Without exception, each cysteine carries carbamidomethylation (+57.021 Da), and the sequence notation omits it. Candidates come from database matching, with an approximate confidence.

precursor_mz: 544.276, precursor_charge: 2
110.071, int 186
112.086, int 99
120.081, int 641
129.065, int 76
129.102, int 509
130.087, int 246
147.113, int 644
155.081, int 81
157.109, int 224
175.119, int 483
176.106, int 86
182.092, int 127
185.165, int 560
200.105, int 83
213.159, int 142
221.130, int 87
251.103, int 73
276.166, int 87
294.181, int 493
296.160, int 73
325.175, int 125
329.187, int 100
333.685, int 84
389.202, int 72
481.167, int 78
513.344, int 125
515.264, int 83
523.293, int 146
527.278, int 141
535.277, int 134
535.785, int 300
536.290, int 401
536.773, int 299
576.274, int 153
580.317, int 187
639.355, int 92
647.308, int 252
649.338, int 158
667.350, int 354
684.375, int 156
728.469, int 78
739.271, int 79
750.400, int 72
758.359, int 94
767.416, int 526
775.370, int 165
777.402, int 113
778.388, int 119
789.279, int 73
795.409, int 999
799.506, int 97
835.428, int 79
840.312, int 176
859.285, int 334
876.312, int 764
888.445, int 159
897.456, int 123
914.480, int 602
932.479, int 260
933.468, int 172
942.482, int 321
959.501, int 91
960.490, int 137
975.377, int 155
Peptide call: QALQASQADR
Probability: 90%
Modified residues: none
Cleavages seen: 6 of 9
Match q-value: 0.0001
Taxon: Bos taurus
Fragment matches: 112.086 (immonium R-NH3), 157.109 (y1-H2O), 175.119 (y1), 182.092 (b2-H2O), 200.105 (b2), 296.160 (b3-NH3), 535.277 (prec-H2O++), 576.274 (y5), 647.308 (y6), 775.370 (y7), 888.445 (y8), 942.482 (y9-NH3), 959.501 (y9)

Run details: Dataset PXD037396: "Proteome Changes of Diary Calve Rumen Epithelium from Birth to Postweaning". In terms of species, the sample is from Bos taurus. Sample conditions: strain: Holstein; material: rumen epithelium. Enzymatic digestion was performed using trypsin. Instrument and fragmentation method: Q Exactive HF, HCD.